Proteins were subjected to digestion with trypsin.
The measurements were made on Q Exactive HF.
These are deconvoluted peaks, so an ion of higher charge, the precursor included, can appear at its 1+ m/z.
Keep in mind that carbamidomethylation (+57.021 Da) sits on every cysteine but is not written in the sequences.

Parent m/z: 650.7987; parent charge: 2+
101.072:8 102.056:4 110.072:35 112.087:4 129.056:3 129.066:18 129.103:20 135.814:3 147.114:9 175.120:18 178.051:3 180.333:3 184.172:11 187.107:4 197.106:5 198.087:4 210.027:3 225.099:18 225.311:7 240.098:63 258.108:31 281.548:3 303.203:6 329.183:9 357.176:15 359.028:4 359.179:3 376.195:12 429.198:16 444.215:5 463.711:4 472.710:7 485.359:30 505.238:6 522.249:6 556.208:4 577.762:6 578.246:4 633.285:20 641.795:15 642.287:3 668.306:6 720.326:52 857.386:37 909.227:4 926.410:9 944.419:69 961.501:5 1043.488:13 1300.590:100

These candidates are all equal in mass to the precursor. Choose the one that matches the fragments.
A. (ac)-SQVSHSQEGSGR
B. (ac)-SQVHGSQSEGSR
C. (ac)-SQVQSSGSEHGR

Choice A, (ac)-SQVSHSQEGSGR. Matching b and y ions: 15 for A, 7 for B and 8 for C.

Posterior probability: 0.99
Fragment ions: 101.072 -> Q immonium | 102.056 -> a1 | 110.072 -> H immonium | 112.087 -> R-NH3 immonium | 175.120 -> y1 | 187.107 -> int VS | 197.106 -> int SH-CO | 225.099 -> int SH | 240.098 -> b2-H2O | 258.108 -> b2 | 329.183 -> a3 | 357.176 -> b3 | 376.195 -> y4 | 429.198 -> y8^2+ | 444.215 -> b4 | 463.711 -> y9-H2O^2+ | 472.710 -> y9^2+ | 505.238 -> y5 | 522.249 -> y10^2+ | 577.762 -> y11-NH3^2+ | 633.285 -> y6 | 641.795 -> precursor-H2O^2+ | 642.287 -> precursor-NH3^2+ | 668.306 -> b6 | 720.326 -> y7 | 857.386 -> y8 | 926.410 -> y9-H2O | 944.419 -> y9 | 1043.488 -> y10 | 1300.590 -> precursor